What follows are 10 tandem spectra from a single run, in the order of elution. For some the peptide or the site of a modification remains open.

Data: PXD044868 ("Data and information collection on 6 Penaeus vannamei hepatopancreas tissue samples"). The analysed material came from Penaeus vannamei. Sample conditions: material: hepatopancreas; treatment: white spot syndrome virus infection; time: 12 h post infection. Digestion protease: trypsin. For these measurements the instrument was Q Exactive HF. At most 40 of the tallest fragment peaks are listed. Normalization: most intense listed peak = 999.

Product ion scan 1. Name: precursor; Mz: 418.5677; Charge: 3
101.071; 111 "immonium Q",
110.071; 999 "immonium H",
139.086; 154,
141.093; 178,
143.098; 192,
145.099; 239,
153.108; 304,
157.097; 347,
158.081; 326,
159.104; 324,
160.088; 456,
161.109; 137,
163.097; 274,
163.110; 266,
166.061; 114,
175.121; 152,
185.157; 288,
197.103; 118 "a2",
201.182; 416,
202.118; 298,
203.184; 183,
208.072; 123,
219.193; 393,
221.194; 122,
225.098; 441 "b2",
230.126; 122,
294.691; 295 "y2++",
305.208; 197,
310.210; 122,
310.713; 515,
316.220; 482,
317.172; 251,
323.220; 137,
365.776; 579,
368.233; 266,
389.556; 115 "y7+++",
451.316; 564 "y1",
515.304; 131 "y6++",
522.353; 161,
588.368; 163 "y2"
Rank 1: SHAEQLHK(itraq8)
Match confidence: less likely
Neutral mass: 1252.681 Da

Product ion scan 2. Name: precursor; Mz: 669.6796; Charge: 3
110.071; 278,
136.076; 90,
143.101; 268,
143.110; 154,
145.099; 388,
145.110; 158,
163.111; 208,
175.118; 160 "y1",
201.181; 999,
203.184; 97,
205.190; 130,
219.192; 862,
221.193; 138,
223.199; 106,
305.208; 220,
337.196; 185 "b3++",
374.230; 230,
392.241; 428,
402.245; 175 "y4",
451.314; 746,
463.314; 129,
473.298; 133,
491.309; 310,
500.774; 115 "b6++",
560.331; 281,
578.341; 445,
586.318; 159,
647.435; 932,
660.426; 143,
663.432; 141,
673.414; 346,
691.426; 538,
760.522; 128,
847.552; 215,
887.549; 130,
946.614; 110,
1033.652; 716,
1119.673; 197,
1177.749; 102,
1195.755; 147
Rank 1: (itraq8)-RPDNVNFEDVDGVAR
Match confidence: about even
Neutral mass: 2006.017 Da

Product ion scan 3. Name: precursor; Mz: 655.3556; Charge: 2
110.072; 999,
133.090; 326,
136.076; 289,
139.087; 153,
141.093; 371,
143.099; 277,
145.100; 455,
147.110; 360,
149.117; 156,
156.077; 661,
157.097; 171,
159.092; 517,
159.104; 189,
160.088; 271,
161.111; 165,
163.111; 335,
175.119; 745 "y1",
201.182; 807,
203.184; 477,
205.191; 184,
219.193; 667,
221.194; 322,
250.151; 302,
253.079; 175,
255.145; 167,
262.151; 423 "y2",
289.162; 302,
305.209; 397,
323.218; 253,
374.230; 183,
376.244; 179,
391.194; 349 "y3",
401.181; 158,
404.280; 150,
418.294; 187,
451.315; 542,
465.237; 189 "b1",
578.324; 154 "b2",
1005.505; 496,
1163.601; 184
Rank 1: (itraq8)-C(cam)LILDESR
Match confidence: more likely than not
Neutral mass: 1308.697 Da

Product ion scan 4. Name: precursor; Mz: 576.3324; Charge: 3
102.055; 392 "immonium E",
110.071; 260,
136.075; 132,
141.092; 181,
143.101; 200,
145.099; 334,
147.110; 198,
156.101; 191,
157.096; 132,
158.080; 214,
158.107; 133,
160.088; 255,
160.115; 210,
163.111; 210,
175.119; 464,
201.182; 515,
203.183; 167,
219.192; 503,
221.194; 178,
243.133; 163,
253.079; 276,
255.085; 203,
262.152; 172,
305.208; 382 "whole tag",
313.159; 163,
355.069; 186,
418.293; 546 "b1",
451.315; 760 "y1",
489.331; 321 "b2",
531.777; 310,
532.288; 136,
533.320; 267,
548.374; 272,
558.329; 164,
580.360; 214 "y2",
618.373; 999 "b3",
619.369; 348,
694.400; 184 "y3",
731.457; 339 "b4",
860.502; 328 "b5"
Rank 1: (itraq8)-LAELEATNEK(itraq8) picked at isotope +1
Match confidence: almost certain
Calculated monoisotopic mass: 1724.9770 Da | Neutral mass: 1725.975 Da (M+1 peak) | Residues whose order the peaks leave open: A6-T7

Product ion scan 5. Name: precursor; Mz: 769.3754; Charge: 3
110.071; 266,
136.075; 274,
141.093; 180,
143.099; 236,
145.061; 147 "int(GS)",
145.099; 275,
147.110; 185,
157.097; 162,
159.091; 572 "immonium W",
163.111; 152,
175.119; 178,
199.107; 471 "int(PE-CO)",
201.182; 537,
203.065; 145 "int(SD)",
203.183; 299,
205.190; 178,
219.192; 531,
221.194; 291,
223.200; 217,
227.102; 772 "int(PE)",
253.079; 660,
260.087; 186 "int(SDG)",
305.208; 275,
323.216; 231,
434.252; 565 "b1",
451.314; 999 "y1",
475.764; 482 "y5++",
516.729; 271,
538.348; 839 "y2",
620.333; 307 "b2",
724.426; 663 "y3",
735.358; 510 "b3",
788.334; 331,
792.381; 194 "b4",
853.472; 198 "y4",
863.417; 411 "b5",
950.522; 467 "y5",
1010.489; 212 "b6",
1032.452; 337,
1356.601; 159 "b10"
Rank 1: (itraq8)-EWN(deam)GAFSDGSPEWSK(itraq8)
Match confidence: almost certain
Calculated monoisotopic mass: 2305.1113 Da | Neutral mass: 2305.104 Da | Residues whose order the peaks leave open: S7-S10

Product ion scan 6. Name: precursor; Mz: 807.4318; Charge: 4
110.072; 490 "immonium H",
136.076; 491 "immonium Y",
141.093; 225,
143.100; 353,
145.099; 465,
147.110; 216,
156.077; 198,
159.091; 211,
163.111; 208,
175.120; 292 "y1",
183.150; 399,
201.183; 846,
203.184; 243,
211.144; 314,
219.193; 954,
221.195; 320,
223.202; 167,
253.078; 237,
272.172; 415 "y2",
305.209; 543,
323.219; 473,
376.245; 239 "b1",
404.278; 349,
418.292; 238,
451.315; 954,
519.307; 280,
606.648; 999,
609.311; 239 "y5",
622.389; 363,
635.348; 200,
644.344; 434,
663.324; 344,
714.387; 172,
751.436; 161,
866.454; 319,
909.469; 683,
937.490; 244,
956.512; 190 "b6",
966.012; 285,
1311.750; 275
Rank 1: (itraq8)-ATYTTNTQEVALK(itraq8)EVIMDHAEPR picked at isotope +1
Match confidence: about even
Neutral mass: 3225.698 Da (M+1 peak)

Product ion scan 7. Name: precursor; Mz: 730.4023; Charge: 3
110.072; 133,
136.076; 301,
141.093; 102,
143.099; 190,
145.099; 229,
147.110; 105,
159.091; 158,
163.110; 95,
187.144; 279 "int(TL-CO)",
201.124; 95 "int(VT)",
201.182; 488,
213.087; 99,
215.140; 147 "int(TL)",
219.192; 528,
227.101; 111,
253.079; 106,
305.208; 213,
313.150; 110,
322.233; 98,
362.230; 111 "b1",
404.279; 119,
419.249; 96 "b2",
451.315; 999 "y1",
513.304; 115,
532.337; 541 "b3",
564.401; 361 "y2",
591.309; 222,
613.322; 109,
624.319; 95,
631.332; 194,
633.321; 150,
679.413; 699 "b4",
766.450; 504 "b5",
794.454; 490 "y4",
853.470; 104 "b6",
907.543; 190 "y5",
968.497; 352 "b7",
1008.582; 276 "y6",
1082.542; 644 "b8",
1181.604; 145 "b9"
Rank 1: (itraq8)-GGLFSSDNVTLDDIK(itraq8)
Match confidence: almost certain
Calculated monoisotopic mass: 2188.1837 Da | Neutral mass: 2188.185 Da | Residues whose order the peaks leave open: none

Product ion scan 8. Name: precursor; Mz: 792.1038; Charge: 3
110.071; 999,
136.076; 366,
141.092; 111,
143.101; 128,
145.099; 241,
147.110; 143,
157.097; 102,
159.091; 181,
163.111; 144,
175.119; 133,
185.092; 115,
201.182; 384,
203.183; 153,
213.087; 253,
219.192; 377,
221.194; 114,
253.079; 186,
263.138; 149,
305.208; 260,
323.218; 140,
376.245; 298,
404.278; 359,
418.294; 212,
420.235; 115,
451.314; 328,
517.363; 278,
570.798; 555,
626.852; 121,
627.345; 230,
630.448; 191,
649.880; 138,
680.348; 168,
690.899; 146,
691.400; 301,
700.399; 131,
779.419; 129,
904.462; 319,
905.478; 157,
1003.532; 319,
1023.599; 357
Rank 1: none found
Neutral mass: 2373.290 Da

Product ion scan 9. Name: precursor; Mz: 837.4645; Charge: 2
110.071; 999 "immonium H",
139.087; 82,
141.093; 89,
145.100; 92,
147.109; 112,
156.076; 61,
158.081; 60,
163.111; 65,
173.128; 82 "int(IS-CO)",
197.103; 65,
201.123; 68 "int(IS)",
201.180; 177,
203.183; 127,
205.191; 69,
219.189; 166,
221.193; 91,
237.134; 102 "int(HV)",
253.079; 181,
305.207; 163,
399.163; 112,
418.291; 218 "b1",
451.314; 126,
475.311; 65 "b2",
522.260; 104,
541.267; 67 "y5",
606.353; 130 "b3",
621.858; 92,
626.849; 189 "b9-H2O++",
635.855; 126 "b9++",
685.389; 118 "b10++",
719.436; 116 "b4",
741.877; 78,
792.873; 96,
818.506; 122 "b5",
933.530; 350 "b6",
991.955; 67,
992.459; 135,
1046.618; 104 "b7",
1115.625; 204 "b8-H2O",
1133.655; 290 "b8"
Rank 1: (itraq8)-LGMLVDISHVASQ
Match confidence: almost certain
Calculated monoisotopic mass: 1672.9125 Da | Neutral mass: 1672.914 Da | Residues whose order the peaks leave open: A11-Q13

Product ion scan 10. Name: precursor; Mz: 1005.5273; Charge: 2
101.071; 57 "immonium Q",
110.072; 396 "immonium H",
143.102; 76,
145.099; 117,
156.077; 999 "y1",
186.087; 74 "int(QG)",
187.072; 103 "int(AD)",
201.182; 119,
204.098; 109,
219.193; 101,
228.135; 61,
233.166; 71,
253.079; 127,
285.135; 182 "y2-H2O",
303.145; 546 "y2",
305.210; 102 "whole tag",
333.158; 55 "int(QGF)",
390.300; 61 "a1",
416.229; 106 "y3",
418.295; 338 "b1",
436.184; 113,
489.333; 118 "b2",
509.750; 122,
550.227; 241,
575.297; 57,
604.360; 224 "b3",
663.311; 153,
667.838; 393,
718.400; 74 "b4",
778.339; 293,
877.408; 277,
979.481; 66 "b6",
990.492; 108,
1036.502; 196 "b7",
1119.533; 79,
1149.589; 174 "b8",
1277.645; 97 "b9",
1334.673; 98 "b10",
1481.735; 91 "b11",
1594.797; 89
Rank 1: (itraq8)-LADNC(cam)TGLQGFLIFH
Match confidence: almost certain
Calculated monoisotopic mass: 2009.0347 Da | Neutral mass: 2009.040 Da | Residues whose order the peaks leave open: C5-T6